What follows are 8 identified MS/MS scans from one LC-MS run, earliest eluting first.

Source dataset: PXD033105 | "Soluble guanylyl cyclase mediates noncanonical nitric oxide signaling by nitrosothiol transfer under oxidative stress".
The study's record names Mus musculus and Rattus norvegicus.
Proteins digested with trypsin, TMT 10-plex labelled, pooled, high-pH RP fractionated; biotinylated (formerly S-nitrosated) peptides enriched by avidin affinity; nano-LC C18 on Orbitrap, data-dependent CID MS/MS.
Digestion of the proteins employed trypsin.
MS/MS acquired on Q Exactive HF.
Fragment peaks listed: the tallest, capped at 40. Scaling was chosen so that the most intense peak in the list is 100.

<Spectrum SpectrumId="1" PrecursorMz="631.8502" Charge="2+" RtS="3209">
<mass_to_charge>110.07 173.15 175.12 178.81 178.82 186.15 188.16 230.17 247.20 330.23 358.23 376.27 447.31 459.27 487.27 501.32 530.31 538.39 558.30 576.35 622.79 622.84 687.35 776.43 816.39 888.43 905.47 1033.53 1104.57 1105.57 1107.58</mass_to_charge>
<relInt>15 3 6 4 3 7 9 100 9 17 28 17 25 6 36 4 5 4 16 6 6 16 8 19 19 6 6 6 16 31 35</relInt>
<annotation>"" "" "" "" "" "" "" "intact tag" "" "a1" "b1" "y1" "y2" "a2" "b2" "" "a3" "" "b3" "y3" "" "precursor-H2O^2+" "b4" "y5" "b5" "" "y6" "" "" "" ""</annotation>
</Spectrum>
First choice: [+229.1629]-QEAEEAK[+229.1629] (very high)

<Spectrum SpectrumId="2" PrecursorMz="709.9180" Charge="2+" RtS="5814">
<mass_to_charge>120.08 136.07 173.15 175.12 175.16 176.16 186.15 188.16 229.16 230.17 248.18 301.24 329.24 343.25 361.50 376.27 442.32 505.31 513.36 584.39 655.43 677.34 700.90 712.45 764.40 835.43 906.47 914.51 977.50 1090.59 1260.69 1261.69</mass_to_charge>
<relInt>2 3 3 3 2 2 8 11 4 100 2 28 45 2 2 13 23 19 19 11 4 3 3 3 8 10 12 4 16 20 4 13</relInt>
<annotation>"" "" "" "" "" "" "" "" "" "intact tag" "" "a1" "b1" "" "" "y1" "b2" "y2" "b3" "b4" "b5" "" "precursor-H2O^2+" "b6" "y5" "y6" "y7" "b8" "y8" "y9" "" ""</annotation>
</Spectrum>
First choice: [+229.1629]-VIAAAGSDEK[+229.1629] (high)

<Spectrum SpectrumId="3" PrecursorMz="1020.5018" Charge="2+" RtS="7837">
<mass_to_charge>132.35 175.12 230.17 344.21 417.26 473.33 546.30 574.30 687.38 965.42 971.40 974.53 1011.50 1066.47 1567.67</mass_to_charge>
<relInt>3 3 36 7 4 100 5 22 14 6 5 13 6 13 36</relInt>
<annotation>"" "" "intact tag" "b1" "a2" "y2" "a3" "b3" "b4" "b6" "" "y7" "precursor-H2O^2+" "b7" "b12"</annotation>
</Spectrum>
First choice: [+229.1629]-NTELC[+45.9877]ETPTTSDPK[+229.1629] (high)

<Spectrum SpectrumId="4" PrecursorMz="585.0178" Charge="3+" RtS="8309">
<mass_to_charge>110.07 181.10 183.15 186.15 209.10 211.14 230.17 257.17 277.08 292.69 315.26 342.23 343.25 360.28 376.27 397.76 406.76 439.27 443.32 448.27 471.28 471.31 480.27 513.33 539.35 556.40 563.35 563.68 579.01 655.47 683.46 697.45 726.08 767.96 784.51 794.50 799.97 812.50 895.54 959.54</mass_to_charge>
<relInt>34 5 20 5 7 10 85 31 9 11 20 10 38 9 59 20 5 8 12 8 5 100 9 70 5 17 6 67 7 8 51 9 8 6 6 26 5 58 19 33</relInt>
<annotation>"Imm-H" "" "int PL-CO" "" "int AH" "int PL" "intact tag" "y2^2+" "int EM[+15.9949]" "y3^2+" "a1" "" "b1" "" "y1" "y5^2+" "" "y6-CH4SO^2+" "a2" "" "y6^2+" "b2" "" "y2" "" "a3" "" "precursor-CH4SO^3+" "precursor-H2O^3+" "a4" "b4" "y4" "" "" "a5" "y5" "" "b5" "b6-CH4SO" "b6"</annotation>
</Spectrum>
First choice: [+229.1629]-LQLVEM[+15.9949]PLAHK[+229.1629] (very high)

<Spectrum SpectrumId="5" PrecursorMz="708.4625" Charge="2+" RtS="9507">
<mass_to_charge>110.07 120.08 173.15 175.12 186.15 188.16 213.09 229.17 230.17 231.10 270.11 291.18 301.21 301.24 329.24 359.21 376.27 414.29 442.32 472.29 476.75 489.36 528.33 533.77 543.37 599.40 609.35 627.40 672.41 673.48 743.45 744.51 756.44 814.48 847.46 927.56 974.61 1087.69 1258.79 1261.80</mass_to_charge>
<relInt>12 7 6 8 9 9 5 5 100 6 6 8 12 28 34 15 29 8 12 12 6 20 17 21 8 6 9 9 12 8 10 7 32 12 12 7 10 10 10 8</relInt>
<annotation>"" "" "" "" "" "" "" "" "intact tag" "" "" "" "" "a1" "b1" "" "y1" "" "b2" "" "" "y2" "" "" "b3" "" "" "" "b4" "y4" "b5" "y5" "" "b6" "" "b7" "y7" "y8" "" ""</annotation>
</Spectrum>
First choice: [+229.1629]-VITEAAILK[+229.1629] (very high)

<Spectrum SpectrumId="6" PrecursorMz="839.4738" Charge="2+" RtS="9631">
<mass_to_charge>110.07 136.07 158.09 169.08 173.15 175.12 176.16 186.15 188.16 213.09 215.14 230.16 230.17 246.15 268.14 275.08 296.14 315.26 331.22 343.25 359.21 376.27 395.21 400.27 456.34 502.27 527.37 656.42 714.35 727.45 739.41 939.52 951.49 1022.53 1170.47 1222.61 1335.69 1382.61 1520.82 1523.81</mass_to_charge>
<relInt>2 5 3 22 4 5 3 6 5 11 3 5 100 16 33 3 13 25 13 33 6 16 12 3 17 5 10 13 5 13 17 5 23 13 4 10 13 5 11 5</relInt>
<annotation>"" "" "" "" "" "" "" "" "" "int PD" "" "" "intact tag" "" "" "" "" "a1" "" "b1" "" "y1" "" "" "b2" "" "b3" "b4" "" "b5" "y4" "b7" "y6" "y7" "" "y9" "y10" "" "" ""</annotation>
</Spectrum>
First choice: [+229.1629]-ILAEAPDSFEK[+229.1629] (very high)

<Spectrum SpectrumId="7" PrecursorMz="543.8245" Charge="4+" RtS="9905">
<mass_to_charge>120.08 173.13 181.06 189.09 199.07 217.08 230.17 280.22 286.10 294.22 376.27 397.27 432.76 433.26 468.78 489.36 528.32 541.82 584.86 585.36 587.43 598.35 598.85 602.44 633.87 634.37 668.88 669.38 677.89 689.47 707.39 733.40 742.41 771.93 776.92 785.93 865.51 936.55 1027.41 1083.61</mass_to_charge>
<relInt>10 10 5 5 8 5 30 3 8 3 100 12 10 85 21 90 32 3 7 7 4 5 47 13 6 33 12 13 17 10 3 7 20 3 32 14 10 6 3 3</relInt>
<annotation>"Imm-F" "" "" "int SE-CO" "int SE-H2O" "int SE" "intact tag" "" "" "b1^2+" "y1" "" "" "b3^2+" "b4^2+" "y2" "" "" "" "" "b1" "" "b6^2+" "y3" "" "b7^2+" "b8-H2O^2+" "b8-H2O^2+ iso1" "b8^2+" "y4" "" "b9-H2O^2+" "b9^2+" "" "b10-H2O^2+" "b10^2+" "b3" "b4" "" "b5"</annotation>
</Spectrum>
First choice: [+229.1629]-K[+229.1629]YDAFLASESLIK[+229.1629] (very high)

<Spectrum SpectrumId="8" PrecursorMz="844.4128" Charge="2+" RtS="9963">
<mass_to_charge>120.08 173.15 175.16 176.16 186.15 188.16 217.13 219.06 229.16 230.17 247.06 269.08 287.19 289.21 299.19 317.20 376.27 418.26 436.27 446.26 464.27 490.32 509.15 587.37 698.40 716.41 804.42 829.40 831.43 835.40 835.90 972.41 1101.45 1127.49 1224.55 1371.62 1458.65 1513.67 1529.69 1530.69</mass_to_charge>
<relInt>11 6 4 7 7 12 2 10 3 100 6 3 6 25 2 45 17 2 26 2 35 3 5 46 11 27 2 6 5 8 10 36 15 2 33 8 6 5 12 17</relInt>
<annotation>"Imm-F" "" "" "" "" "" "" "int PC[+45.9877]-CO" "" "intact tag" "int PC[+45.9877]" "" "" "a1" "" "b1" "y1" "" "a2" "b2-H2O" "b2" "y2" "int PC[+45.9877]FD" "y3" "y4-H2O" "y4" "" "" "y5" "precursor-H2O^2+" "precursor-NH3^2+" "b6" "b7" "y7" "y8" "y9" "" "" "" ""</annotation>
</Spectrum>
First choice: [+229.1629]-SFPC[+45.9877]FDEPNK[+229.1629] (very high)